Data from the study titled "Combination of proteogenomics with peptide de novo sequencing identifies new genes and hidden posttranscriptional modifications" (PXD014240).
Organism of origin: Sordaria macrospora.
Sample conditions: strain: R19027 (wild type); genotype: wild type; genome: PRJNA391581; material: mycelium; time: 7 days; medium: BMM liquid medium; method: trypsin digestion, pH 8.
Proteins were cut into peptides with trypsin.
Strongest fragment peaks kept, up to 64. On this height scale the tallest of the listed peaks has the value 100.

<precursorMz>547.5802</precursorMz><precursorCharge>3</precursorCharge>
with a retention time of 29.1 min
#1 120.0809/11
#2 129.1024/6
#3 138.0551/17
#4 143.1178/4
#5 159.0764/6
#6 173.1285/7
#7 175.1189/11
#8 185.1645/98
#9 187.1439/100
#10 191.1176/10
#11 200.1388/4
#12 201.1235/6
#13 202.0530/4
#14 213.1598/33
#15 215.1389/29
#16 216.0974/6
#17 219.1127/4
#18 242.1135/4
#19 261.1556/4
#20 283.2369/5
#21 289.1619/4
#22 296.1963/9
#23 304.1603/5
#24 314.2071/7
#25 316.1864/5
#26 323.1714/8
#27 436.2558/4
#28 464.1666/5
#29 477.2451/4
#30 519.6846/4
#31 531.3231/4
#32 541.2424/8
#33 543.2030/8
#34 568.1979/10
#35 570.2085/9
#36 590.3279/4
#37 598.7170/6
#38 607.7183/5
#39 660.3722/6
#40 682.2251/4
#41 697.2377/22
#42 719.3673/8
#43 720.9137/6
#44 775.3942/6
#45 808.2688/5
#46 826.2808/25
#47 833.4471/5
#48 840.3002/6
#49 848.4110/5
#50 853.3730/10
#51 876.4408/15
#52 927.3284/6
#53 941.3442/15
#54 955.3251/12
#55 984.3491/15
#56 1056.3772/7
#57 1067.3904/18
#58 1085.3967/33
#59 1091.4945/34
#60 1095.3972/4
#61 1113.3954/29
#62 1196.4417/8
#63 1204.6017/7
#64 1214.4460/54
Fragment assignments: internal TG (159.0764); internal VT-CO (173.1285); y1 (175.1189); a2 (185.1645); internal TI-CO (187.1439); internal VT (201.1235); b2 (213.1598); internal TI (215.1389); y2 (289.1619); b3-H2O (296.1963); b3 (314.2071); internal TIT (316.1864); y6-H2O++ (519.6846); y8-H2O++ (598.7170); y8++ (607.7183); y3 (697.2377); y4-H2O (808.2688); y4 (826.2808); y5 (955.3251); y6 (1056.3772); y7 (1113.3954); y8-H2O (1196.4417); y8 (1214.4460)
ID: LVTITGTEEC[Glutathione]NR (90%)
Formula: C64H109N19O27S2
Mass error: +0.4 ppm
Share of listed intensity explained: 59%
Bond coverage: 10 of 11
Species: Sordaria macrospora